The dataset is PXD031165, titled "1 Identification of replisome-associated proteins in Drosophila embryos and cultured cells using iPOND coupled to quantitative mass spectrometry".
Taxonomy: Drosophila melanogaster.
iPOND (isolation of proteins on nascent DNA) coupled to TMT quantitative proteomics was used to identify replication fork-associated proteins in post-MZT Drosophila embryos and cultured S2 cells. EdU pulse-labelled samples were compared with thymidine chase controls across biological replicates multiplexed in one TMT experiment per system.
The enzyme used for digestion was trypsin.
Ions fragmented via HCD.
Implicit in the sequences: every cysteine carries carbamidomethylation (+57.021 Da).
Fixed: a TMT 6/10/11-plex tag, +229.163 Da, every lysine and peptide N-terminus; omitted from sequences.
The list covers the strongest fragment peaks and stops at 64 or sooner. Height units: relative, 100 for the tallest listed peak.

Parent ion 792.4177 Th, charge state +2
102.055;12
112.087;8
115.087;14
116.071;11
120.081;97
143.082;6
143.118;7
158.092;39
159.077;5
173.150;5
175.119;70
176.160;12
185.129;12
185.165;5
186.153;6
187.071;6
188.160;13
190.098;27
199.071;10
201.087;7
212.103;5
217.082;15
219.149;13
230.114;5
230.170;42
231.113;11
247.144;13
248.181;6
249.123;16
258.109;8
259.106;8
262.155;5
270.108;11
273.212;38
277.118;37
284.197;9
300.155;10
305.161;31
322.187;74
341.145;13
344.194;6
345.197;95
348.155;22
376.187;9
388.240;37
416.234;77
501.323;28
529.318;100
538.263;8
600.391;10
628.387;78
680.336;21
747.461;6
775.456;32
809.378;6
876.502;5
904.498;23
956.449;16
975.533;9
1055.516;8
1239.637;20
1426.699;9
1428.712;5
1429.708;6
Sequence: DALVFEAASEFR
Estimated probability: 99%
PTMs: only the fixed ones
Molecular formula: C69[13C]4H111N16[15N]O22
Monoisotopic mass: 1582.8194 Da
Precursor mass error: +0.9 ppm
Matched intensity: 84%
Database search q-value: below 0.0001
Organism: Drosophila melanogaster
Precursor neutral mass: 1582.821 Da
Stretches of unproven order: S9-E10
Labelled peaks:
| m/z | ion |
|---|---|
| 175.119 | y1 |
| 322.187 | y2 |
| 538.263 | y4 |
| 680.336 | y6 |
| 809.378 | y7 |
| 956.449 | y8 |
| 1055.516 | y9 |
| 1239.637 | y11 |
| 345.197 | b1 |
| 416.234 | b2 |
| 529.318 | b3 |
| 628.387 | b4 |
| 775.456 | b5 |
| 904.498 | b6 |
| 975.533 | b7 |
| 158.092 | y1-NH3 |
| 305.161 | y2-NH3 |
| 388.240 | a2 |
| 501.323 | a3 |
| 600.391 | a4 |
| 747.461 | a5 |
| 876.502 | a6 |
| 115.087 | internal AA-CO |
| 143.082 | internal AA |
| 159.077 | internal AS |
| 185.129 | internal AL |
| 199.071 | internal SE-H2O |
| 201.087 | internal EA |
| 212.103 | internal AAS-H2O |
| 217.082 | internal SE |
| 219.149 | internal VF-CO |
| 230.114 | internal AAS |
| 247.144 | internal VF |
| 249.123 | internal FE-CO |
| 259.106 | internal FE-H2O |
| 277.118 | internal FE |
| 284.197 | internal ALV |
| 348.155 | internal FEA |
| 376.187 | internal VFE |
| 102.055 | immonium E |
| 112.087 | immonium R-NH3 |
| 120.081 | immonium F |
| 230.170 | tag ion |